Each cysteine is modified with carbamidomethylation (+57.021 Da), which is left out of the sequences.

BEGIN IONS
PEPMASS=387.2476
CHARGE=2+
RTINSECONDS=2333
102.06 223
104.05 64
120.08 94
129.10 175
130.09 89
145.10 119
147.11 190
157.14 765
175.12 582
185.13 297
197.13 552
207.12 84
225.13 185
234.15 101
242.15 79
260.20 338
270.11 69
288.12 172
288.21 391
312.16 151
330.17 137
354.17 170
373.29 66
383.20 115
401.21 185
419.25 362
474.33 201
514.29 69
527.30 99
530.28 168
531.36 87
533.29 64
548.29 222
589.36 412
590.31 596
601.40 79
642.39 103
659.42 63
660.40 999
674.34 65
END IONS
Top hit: IADTLLK
Confidence: 98%
Alternative assignments: none
PTMs: none | Chemical formula: C35H64N8O11 | Precursor mass error: +14.5 ppm | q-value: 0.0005 | Measured neutral mass: 772.481 Da
Annotated peaks: y1+ = 147.11; y2+ = 260.20; y3+ = 373.29; y4+ = 474.33; y5+ = 589.36; y6+ = 660.40; b2+ = 185.13; b4+ = 401.21; b5+ = 514.29; y1-H2O+ = 129.10; y1-NH3+ = 130.09; y6-H2O+ = 642.39; b4-H2O+ = 383.20; a2+ = 157.14; internal-ADT-H2O = 270.11; internal-ADT = 288.12; internal-DTL-H2O = 312.16; internal-DTL = 330.17
Likely co-fragmented peptide: ALGNLMR [z=2] - y1+ = 175.12; b3+ = 242.15; y3+ = 419.25; y4+ = 533.29; y5+ = 590.31

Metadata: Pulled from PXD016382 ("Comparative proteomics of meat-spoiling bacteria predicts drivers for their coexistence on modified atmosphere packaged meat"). Conditions of this sample: material: bacterial cells; medium: meat simulation medium; time: exponential growth phase. The protease used was trypsin. Instrument: Q Exactive HF-X, HCD.